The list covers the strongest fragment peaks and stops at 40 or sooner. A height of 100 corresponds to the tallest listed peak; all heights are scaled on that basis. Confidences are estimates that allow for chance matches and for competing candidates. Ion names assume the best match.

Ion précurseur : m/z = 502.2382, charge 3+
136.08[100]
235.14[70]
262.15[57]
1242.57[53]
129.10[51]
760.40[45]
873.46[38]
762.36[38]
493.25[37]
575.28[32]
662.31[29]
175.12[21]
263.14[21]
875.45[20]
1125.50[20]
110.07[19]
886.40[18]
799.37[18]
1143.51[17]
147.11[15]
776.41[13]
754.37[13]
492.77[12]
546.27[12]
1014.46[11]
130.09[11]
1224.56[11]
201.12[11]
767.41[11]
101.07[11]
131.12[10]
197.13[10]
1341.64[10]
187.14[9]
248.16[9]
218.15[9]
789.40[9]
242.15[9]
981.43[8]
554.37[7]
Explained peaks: 101.07 immonium Q | 110.07 immonium H | 136.08 immonium Y | 175.12 y1 | 235.14 a2 | 262.15 y2 | 263.14 b2 | 575.28 y5 | 662.31 y6 | 799.37 y7 | 886.40 y8 | 1014.46 y9 | 1125.50 y10-H2O | 1143.51 y10 | 1224.56 y11-H2O | 1242.57 y11 | 1341.64 y12
Putative peptide: YVVEQSHSPTDSR - secure
PTMs: none
Precursor mass error: -1.7 ppm
Intensity explained: 56%
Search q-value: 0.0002
Source protein: Fibronectin type-III domain-containing protein (Tb09.160.0650, Q38FX4)
Position in protein: 4201-4213
Species: Trypanosoma brucei
Measured neutral mass: 1503.693 Da

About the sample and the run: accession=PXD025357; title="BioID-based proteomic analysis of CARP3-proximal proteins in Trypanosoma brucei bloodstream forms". Origin (species): Trypanosoma brucei. Conditions of this sample: material: cells; time: bloodstream form. enzyme=trypsin. Instrument of acquisition: Q Exactive. Where isotope peaks gave a fragment's charge, it was converted to its singly charged m/z.